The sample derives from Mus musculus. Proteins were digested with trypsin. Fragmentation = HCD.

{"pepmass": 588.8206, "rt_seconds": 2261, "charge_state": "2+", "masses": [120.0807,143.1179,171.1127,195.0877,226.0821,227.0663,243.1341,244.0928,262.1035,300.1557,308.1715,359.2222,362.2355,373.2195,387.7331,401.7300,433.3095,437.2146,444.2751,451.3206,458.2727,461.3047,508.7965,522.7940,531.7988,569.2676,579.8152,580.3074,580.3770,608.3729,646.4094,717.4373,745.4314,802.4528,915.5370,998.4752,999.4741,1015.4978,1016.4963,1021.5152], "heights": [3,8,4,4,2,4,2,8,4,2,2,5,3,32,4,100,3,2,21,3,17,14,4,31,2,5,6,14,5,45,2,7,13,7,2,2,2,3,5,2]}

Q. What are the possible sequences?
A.
* (tmtpro)-GVFHGIEN, 0.99

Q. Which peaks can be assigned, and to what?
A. Imm-F at 120.0807, GI-28 internal at 143.1179, GI internal at 171.1127, HG internal at 195.0877, IE internal at 243.1341, y2-18 at 244.0928, y2 at 262.1035, GIE internal at 300.1557, HGI internal at 308.1715, b1 at 362.2355, b4^2 at 373.2195, b5^2 at 401.7300, a2 at 433.3095, HGIE internal at 437.2146, b6^2 at 458.2727, b2 at 461.3047, b7^2 at 522.7940, y5 at 569.2676, p-18^2 at 579.8152, p-17^2 at 580.3074, a3 at 580.3770, b3 at 608.3729, a4 at 717.4373, b4 at 745.4314, b5 at 802.4528, b6 at 915.5370

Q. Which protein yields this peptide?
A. Glutamate dehydrogenase 1, mitochondrial (Glud1, P26443), residues 275 to 282.

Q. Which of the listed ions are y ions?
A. y2 and y5.

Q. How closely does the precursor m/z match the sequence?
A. The m/z calculates to 588.8203, so the error is +0.6 ppm.